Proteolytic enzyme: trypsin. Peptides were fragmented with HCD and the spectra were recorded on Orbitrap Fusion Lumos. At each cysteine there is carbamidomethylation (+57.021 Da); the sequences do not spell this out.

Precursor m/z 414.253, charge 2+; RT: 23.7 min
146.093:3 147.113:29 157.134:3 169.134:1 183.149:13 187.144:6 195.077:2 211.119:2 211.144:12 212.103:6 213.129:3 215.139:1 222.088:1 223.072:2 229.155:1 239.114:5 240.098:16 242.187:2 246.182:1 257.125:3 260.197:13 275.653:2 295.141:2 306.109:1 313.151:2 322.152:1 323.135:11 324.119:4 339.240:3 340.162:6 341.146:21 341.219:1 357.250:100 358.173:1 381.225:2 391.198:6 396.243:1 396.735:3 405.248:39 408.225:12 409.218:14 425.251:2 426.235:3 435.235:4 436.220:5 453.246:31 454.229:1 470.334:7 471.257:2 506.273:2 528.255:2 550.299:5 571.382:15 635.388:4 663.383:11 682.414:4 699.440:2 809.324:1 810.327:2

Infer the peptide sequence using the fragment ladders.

A neutral mass of 826.491 Da follows from the precursor at m/z 414.253 with charge 2+.

y series, read from the C-terminus, beginning at water plus a proton (19.018):
y1 147.113: +128.095 = K
y2 260.197: +113.084 = L/I
y3 357.250: +97.053 = P
y4 470.334: +113.084 = L/I
y5 571.382: +101.048 = T
y6 699.440: +128.058 = Q
From the last y ion to the whole peptide (MH+): 128.06 = Q

b series, read from the N-terminus, beginning at a proton (1.007):
b2 257.125: +256.118 = a gap consistent with Q + Q
b3 358.173: +101.048 = T
b4 471.257: +113.084 = L/I
End of the b ladder to MH+ - H2O: 338.23 = a gap that this step does not resolve

With a calculated mass of 826.491 Da, QQTIPLK is the matched peptide. Note that the steps do not separate L from I.

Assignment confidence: 99%
Assigned peaks: y3 at 357.25, precursor-H2O++ at 405.25, b4-H2O at 453.25, y1 at 147.11, b3-NH3 at 341.15, b2-NH3 at 240.10, y5 at 571.38, IP-CO internal at 183.15, y2 at 260.20, IP internal at 211.14, b6-H2O at 663.38, y4 at 470.33, b3-H2O at 340.16, TI-CO internal at 187.14, b2-H2O at 239.11, b5-H2O at 550.30, y6-NH3 at 682.41, y3-H2O at 339.24, b2 at 257.13, b4 at 471.26, y6 at 699.44, y2-H2O at 242.19, y6-H2O++ at 341.22, b4-NH3 at 454.23, TI internal at 215.14, b3 at 358.17